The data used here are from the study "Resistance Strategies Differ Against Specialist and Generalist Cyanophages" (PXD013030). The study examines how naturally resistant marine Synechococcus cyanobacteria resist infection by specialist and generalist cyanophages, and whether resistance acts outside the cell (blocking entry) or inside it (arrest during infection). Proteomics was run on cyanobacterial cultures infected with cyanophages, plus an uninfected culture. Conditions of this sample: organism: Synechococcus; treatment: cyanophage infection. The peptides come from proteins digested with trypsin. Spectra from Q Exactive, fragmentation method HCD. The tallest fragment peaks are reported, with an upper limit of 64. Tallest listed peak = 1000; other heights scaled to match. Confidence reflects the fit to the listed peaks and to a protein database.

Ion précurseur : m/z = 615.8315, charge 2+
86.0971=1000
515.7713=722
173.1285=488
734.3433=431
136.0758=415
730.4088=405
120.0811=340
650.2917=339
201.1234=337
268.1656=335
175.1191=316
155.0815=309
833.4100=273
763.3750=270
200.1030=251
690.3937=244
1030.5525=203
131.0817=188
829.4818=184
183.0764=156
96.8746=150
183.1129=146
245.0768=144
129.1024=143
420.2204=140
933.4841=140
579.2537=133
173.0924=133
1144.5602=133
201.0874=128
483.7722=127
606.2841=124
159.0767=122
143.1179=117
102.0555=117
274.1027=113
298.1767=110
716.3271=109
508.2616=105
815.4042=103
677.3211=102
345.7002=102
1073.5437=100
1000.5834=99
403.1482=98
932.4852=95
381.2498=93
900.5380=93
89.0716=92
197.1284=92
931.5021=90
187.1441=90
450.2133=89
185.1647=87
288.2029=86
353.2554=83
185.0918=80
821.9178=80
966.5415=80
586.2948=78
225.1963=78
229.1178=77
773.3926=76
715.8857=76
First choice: SLPGLLAEAM[Oxidation]GR - secure, 99%
Modifications: oxidation on M10 | Mass error: +3.8 ppm | Cleavages seen: 7 of 11 | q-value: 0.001 | Neutral mass: 1229.648 Da | Order taken from the database: S1-L2, G4-L5, A9-G11
Peak annotations:
86.0971=1000 = imm. L/I
515.7713=722 = y10++
173.1285=488 = a2
734.3433=431 = unknown
136.0758=415 = unknown
730.4088=405 = unknown
120.0811=340 = unknown
650.2917=339 = y6
201.1234=337 = b2
268.1656=335 = internal LPG
175.1191=316 = y1
155.0815=309 = unknown
833.4100=273 = unknown
763.3750=270 = y7
200.1030=251 = unknown
690.3937=244 = unknown
1030.5525=203 = unknown
131.0817=188 = unknown
829.4818=184 = unknown
183.0764=156 = unknown
96.8746=150 = unknown
183.1129=146 = b2-H2O
245.0768=144 = unknown
129.1024=143 = unknown
420.2204=140 = unknown
933.4841=140 = y9
579.2537=133 = y5
173.0924=133 = unknown
1144.5602=133 = unknown
201.0874=128 = unknown
483.7722=127 = y10-CH4SO++
606.2841=124 = unknown
159.0767=122 = unknown
143.1179=117 = unknown
102.0555=117 = imm. E
274.1027=113 = unknown
298.1767=110 = b3
716.3271=109 = unknown
508.2616=105 = unknown
815.4042=103 = unknown
677.3211=102 = unknown
345.7002=102 = unknown
1073.5437=100 = unknown
1000.5834=99 = unknown
403.1482=98 = unknown
932.4852=95 = unknown
381.2498=93 = internal LPGL
900.5380=93 = unknown
89.0716=92 = unknown
197.1284=92 = unknown
931.5021=90 = unknown
187.1441=90 = unknown
450.2133=89 = y4
185.1647=87 = unknown
288.2029=86 = unknown
353.2554=83 = unknown
185.0918=80 = unknown
821.9178=80 = unknown
966.5415=80 = y10-CH4SO
586.2948=78 = y6-CH4SO
225.1963=78 = unknown
229.1178=77 = unknown
773.3926=76 = unknown
715.8857=76 = unknown
Likely co-fragmented peptide: SADEVIEALER (2+), giving b2 159.0767, b3 274.1027, b4 403.1482, y6 730.4088, y7 829.4818, y9 1073.5437